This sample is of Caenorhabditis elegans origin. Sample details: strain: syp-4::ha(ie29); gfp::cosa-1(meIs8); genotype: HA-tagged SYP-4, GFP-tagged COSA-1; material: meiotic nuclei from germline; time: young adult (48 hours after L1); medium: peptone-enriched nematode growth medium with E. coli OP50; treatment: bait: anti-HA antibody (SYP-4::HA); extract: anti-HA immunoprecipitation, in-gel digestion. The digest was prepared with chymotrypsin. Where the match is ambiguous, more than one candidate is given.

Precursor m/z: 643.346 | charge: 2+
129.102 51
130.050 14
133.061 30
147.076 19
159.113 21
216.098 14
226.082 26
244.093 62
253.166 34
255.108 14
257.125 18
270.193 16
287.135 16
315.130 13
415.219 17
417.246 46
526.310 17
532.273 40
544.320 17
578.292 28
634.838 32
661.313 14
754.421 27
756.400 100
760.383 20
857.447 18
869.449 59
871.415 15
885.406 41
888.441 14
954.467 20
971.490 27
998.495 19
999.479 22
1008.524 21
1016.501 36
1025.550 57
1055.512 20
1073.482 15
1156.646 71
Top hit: LRQQVEDRLE - firm, 99%
Formula: C53H92N18O19
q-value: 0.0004
Protein: Nucleolar protein 56 (nol-56, Q21276)
Organism: Caenorhabditis elegans
Termini: one end was not made by the enzyme
Order not fixed by the main ion series: L1-R2, L9-E10
Matched peaks:
869.449 b_7
1025.550 b_8
417.246 y_3
532.273 y_4
1016.501 y_8
253.166 b_2-NH3
634.838 precursor-NH3²⁺
578.292 y_9-NH3²⁺
754.421 b_6
999.479 y_8-NH3
1008.524 b_8-NH3
760.383 y_6
998.495 y_8-H2O
257.125 int QQ
526.310 b_4
270.193 b_2
871.415 y_7-NH3
661.313 y_5
130.050 y_1-H2O
888.441 y_7